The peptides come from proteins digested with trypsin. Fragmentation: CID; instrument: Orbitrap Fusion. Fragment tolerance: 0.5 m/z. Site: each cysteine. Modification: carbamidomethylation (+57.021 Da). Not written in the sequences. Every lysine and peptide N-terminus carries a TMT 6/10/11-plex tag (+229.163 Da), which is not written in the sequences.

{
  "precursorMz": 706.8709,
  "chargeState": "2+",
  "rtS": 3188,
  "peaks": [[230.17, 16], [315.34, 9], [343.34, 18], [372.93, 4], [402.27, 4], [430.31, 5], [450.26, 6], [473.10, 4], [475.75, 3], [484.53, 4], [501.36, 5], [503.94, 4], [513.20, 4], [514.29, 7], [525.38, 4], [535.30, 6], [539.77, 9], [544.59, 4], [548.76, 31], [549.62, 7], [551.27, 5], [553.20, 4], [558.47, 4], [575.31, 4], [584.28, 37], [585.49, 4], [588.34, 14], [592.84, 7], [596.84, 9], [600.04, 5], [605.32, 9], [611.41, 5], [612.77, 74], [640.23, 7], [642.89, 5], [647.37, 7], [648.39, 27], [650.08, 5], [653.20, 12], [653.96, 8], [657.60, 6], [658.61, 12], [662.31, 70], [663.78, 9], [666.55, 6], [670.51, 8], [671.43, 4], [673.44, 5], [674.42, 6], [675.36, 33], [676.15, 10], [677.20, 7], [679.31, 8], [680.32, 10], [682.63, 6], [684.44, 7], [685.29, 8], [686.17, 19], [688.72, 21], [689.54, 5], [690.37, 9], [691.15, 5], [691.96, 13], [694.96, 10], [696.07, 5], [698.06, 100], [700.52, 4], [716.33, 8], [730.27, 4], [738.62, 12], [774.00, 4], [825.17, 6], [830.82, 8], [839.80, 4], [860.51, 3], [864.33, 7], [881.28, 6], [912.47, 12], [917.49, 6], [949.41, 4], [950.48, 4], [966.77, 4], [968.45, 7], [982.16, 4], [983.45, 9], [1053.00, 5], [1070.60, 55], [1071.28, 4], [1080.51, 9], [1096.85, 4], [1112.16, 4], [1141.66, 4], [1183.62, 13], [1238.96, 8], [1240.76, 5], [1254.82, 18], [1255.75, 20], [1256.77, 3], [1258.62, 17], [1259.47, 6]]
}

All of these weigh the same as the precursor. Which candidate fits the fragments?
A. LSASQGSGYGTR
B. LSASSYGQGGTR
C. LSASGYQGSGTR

A, peptide LSASQGSGYGTR. The b and y ions that match come to 16 for A, 14 for B and 12 for C.

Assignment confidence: high
Peak annotations:
* 698.06 = parent-H2O²⁺
* 1070.60 = y11
* 343.34 = b1
* 588.34 = b4
* 912.47 = y9
* 680.32 = y7-NH3
* 315.34 = a1
* 983.45 = y10
* 1080.51 = b9
* 716.33 = b5
* 679.31 = y7-H2O
* 640.23 = y6
* 917.49 = b8
* 535.30 = y5-H2O
* 501.36 = b3
* 430.31 = b2
* 553.20 = y5
* 402.27 = a2
* 860.51 = b7